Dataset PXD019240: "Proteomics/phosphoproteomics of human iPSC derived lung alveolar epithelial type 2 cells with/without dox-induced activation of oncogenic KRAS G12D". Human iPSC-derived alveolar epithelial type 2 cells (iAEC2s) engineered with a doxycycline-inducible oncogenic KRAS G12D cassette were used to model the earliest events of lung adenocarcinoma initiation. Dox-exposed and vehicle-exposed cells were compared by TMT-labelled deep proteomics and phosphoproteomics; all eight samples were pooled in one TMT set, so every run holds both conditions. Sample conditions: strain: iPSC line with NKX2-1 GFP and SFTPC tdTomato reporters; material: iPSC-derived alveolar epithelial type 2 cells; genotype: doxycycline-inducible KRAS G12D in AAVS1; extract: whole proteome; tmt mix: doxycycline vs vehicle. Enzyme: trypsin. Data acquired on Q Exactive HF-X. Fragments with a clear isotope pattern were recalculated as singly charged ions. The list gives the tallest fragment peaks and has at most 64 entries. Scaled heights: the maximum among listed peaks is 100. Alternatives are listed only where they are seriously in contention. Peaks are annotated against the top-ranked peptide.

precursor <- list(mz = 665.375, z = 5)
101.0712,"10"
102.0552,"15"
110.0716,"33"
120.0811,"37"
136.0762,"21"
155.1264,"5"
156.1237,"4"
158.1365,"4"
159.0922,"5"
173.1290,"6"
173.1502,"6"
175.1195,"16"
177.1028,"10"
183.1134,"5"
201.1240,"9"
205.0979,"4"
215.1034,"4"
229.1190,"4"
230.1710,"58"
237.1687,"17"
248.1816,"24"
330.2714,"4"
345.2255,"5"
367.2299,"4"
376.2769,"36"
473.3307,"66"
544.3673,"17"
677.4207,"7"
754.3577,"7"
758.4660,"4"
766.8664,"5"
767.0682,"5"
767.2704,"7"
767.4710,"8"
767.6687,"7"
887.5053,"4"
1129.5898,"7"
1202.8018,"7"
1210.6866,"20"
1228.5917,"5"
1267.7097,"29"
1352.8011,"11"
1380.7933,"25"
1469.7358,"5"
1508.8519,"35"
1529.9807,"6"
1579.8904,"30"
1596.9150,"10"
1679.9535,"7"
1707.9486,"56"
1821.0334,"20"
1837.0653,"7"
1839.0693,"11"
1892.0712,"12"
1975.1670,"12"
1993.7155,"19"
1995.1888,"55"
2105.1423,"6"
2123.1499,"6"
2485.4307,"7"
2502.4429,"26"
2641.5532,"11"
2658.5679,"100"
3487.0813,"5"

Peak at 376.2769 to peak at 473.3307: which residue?
Peak-to-peak difference 97.0538; matches proline (P), residue mass 97.0528.

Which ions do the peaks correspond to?
376.2769 → y1
473.3307 → y2
237.1687 → y2^2
544.3673 → y3
758.4660 → y5
887.5053 → y6
367.2299 → b1
754.3577 → b4
1210.6866 → b6
1267.7097 → b7
1380.7933 → b8
1508.8519 → b9
1579.8904 → b10
1707.9486 → b11
1821.0334 → b12
1892.0712 → b13
2123.1499 → b16
2105.1423 → b16-H2O
1352.8011 → a8
1679.9535 → a11
173.1290 → int TV-CO
183.1134 → int TV-H2O
201.1240 → int TV
215.1034 → int VD
229.1190 → int EV
101.0712 → imm. Q
102.0552 → imm. E
110.0716 → imm. H
230.1710 → intact tag

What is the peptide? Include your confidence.
1. [TMT6plex]-HEEEVK[TMT6plex]GLQAQIASSGLTVEVDAPK[TMT6plex]	secure, 99%

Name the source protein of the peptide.
Keratin, type I cytoskeletal 18 (KRT18, P05783), residues 217 to 241.